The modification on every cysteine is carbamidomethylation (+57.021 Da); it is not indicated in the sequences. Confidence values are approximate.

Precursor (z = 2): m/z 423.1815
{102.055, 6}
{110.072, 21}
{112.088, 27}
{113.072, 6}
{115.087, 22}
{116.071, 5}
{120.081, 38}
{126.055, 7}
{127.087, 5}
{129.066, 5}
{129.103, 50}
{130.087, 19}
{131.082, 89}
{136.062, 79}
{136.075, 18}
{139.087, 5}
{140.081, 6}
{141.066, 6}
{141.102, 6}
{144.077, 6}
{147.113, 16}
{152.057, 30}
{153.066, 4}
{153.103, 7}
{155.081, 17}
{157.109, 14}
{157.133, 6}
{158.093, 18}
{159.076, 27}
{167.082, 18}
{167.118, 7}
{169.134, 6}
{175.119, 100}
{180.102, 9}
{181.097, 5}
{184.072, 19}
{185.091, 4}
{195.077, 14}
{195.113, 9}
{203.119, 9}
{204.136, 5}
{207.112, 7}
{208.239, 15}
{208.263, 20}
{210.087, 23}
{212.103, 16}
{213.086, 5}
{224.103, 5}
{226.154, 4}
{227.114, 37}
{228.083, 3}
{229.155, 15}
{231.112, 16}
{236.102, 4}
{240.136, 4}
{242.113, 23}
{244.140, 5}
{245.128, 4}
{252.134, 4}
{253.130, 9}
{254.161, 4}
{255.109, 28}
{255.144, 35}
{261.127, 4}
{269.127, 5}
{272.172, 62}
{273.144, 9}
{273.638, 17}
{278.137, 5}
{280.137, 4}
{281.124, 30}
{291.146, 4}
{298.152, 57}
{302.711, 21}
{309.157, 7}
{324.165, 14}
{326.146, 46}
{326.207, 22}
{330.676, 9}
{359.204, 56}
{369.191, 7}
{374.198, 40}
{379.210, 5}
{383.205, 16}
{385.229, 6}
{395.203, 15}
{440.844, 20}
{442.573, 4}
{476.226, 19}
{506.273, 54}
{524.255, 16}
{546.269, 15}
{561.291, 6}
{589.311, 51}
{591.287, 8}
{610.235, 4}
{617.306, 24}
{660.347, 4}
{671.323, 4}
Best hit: SAT[Phospho]FSPR 0.98
PTMs: phosphorylation on T3
Molecular formula: C33H53N10O14P
Calculated monoisotopic mass: 844.3480 Da
Intensity explained: 35%
Bonds covered: 5 of 6
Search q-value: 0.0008
Protein's organism: Neurospora crassa
Order taken from the database: S1-A2
Peak labels: 175.12 y1; 131.08 a2; 272.17 y2; 359.20 y3; 506.27 y4; 589.31 y5-98; 120.08 Imm-F; 255.14 y2-17; 159.08 b2; 112.09 Imm-R-17; 242.11 b3-98; 158.09 y1-17; 157.11 y1-18; 330.68 y6-98^2+; 141.07 b2-18; 254.16 y2-18; 660.35 y6-98; 245.13 y4-17^2+

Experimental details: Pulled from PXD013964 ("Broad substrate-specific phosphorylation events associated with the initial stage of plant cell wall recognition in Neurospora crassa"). Sample source (organism): Neurospora crassa. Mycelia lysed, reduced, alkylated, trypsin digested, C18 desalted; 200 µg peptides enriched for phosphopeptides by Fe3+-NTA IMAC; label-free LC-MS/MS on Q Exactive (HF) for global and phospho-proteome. Sample conditions: strain: FGSC 2489; genotype: wild type; medium: Vogel's salts, pre-grown on 2% sucrose; treatment: D-xylose; dose: 2 mM; time: 2 minute; extract: IMAC phosphopeptide enrichment. The digest was prepared with trypsin.